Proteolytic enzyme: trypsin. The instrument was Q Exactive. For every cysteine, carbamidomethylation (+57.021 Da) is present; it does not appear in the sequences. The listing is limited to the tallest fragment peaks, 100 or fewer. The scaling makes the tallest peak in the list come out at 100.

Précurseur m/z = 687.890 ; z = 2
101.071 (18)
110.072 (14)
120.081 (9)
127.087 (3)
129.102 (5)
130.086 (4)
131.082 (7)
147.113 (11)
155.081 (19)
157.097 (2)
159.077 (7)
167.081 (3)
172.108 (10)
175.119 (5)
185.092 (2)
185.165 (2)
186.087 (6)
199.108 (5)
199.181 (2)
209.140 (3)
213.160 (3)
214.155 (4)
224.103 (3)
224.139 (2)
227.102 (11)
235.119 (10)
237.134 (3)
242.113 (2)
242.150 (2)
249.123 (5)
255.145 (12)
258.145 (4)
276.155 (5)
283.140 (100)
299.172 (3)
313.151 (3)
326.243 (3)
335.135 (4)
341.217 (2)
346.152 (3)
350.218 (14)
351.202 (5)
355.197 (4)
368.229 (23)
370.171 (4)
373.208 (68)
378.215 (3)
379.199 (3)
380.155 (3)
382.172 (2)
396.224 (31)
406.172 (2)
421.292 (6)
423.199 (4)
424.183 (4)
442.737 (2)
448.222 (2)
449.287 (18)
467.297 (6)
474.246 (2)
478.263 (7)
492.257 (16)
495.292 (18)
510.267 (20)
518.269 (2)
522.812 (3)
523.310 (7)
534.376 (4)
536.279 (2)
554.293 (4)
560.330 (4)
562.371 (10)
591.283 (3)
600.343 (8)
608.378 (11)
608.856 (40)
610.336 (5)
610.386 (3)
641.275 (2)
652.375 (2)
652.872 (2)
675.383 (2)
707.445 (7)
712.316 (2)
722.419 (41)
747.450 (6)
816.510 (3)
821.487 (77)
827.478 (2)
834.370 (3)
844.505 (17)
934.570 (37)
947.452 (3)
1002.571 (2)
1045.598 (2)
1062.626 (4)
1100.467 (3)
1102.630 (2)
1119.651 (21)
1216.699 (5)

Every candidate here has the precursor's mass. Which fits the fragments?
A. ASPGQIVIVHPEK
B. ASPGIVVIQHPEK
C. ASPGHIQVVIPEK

Option A, ASPGQIVIVHPEK.

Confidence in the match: firm
Fragment assignments: 101.071 imm Q, 110.072 imm H, 127.087 PG-CO internal, 129.102 y1-H2O, 130.086 y1-NH3, 131.082 a2, 147.113 y1, 155.081 PG internal, 157.097 SP-CO internal, 159.077 b2, 167.081 SP-H2O internal, 185.092 SP internal, 185.165 IV-CO internal, 186.087 GQ internal, 199.108 PE-CO internal, 209.140 VH-CO internal, 213.160 IV internal, 214.155 QI-CO internal, 224.103 SPG-H2O internal, 227.102 PE internal, 235.119 HP internal, 237.134 VH internal, 242.113 SPG internal, 242.150 QI internal, 258.145 y2-H2O, 276.155 y2, 283.140 PGQ internal, 299.172 GQI internal, 313.151 b4, 326.243 IVI internal, 341.217 QIV internal, 350.218 IVH internal, 355.197 y3-H2O, 370.171 SPGQ internal, 373.208 y3, 396.224 PGQI internal, 423.199 b5-H2O, 424.183 b5-NH3, 449.287 VIVH internal, 492.257 y4-H2O, 495.292 PGQIV internal, 510.267 y4, 522.812 y9-H2O^2, 523.310 y9-NH3^2, 536.279 b6-H2O, 554.293 b6, 560.330 y10^2, 600.343 y11-NH3^2, 608.378 PGQIVI internal, 608.856 y11^2, 652.375 y12^2, 652.872 y12^2+i, 722.419 y6, 821.487 y7, 934.570 y8, 1002.571 b10, 1045.598 y9-NH3, 1062.626 y9, 1102.630 y10-NH3, 1119.651 y10, 1216.699 y11